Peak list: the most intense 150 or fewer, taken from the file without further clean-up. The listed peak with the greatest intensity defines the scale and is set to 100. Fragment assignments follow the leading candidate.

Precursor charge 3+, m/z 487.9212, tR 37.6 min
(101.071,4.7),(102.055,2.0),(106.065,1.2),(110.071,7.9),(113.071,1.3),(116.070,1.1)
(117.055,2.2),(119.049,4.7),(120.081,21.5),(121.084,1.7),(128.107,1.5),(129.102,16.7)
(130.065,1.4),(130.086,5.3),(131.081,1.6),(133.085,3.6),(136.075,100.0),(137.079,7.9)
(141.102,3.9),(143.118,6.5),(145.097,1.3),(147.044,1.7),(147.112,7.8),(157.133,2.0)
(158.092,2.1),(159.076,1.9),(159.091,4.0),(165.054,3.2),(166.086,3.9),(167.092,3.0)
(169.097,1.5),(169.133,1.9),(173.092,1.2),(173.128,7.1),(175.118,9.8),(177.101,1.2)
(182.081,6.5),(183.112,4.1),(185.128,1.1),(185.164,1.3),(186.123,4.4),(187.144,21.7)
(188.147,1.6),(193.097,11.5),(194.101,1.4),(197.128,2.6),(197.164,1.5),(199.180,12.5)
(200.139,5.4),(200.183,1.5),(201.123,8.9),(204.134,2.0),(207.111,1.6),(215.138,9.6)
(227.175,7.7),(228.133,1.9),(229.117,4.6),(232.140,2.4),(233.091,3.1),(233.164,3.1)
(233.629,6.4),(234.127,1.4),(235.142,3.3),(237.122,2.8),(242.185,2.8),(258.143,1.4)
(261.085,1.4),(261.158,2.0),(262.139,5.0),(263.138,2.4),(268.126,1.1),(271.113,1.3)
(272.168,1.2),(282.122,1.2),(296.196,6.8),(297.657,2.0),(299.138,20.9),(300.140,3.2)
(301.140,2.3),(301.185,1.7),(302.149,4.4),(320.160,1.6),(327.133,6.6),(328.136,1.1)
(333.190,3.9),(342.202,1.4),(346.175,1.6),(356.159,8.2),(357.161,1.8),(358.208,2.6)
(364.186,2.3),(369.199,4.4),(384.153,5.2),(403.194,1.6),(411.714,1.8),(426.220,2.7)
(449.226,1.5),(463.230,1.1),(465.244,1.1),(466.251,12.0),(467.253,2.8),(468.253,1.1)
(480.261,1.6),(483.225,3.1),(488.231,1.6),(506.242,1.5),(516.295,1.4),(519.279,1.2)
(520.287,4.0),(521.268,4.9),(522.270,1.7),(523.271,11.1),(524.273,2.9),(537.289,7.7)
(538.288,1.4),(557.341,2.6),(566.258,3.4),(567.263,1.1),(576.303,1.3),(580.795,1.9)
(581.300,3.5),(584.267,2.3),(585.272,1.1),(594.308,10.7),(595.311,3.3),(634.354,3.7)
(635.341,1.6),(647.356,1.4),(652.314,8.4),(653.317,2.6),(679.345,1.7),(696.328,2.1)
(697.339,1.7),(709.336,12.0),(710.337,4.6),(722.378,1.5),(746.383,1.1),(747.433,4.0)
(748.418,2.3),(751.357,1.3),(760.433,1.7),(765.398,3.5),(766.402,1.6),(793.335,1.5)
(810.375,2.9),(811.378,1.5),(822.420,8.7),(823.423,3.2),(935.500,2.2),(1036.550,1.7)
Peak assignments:
175.12 → y1
369.20 → y2
426.22 → y3
523.27 → y4
262.14 → y4²⁺
594.31 → y5
297.66 → y5²⁺
709.34 → y6
822.42 → y7
411.71 → y7²⁺
935.50 → y8
327.13 → b2
158.09 → y1-NH3
506.24 → y4-NH3
403.19 → y7-NH3²⁺
299.14 → a2
342.20 → int IID
346.18 → int YVT-H2O
364.19 → int YVT
110.07 → H immonium
136.08 → Y immonium
137.08 → Y immonium isotope
300.14 → a2 isotope
328.14 → b2 isotope
524.27 → y4 isotope
595.31 → y5 isotope
710.34 → y6 isotope
823.42 → y7 isotope
Likeliest peptide: YYVTIIDAPGH[Carbamidomethyl]R - 75%
Neutral mass: 1460.742 Da

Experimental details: Experimental condition: material: lung. Enzymatic digestion was performed using trypsin. Ions fragmented via HCD.